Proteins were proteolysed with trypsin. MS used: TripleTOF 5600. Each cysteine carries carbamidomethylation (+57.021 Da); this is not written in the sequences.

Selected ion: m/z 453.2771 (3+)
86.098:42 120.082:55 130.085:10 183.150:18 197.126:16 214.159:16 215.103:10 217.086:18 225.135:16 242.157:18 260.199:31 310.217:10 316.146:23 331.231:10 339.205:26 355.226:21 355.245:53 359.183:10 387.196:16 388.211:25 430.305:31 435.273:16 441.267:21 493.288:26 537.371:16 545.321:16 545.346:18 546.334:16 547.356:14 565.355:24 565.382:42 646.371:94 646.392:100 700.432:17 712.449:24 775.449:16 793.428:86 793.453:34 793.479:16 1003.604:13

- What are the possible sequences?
  QLIPIFTDVALK (99%)

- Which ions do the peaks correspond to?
  260.199 = y2, 331.231 = y3, 430.305 = y4, 545.321 = y5, 646.371 = y6, 793.453 = y7, 1003.604 = y9, 565.382 = b5, 712.449 = b6, 130.085 = y1-NH3, 775.449 = y7-H2O, 493.288 = y9-H2O^2, 547.356 = b5-H2O, 214.159 = a2, 215.103 = int DV, 217.086 = int TD, 86.098 = imm(L/I), 120.082 = imm(F)

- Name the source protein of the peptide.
  General transcription factor 3C polypeptide 4 (GTF3C4, Q9UKN8), residues 449 to 460.

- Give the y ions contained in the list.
  y2, y3, y4, y5, y6, y7 and y9.

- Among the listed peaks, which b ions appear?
  b5 and b6.